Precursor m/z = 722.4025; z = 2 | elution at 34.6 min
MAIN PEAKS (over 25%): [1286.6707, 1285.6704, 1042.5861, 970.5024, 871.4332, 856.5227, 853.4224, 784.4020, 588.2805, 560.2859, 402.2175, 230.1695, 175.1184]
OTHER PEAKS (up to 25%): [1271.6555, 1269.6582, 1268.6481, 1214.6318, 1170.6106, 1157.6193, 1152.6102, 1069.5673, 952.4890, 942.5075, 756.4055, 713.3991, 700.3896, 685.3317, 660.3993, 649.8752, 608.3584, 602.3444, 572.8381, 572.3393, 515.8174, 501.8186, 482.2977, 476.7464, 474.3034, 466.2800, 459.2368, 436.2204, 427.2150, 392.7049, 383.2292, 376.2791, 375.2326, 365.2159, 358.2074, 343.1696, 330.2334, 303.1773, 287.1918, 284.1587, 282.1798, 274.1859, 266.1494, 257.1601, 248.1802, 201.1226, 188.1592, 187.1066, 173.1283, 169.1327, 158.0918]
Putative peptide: (tmt)-GDGEPVSVVTVR, 0.99
PTMs: a TMT 6/10/11-plex tag on the N-terminus
Chemical formula: C59[13C]4H107N16[15N]O21
Calculated monoisotopic mass: 1442.7932 Da
Precursor mass error: -1.9 ppm
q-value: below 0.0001
Protein: FH1/FH2 domain-containing protein 1 (FHOD1, Q9Y613)
Protein positions: 8-19
Measured neutral mass: 1442.790 Da
Order not shown by the fragments: none
Fragment ions: 175.1184 [y1], 274.1859 [y2], 375.2326 [y3], 474.3034 [y4], 660.3993 [y6], 856.5227 [y8], 1042.5861 [y10], 1157.6193 [y11], 287.1918 [b1], 402.2175 [b2], 459.2368 [b3], 588.2805 [b4], 685.3317 [b5], 784.4020 [b6], 871.4332 [b7], 970.5024 [b8], 1069.5673 [b9], 1170.6106 [b10], 158.0918 [y1-NH3], 257.1601 [y2-NH3], 358.2074 [y3-NH3], 853.4224 [b7-H2O], 952.4890 [b8-H2O], 1152.6102 [b10-H2O], 560.2859 [a4], 756.4055 [a6], 942.5075 [a8], 713.3991 [p-H2O(2+)], 173.1283 [internal VT-CO], 187.1066 [internal VS], 201.1226 [internal VT], 266.1494 [internal PVS-H2O], 284.1587 [internal PVS], 383.2292 [internal PVSV], 482.2977 [internal PVSVV], 230.1695 [whole tag]

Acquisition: Derived from Homo sapiens. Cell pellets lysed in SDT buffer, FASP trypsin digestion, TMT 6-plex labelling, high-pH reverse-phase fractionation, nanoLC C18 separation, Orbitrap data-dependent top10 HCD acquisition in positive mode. Recorded for this sample: strain: SaOS-2; material: osteosarcoma cells; tmt mix: MST4 overexpression and empty vector control, three replicates each. Peptides were produced with trypsin as the protease. Acquisition details: instrument Orbitrap Fusion, fragmentation HCD.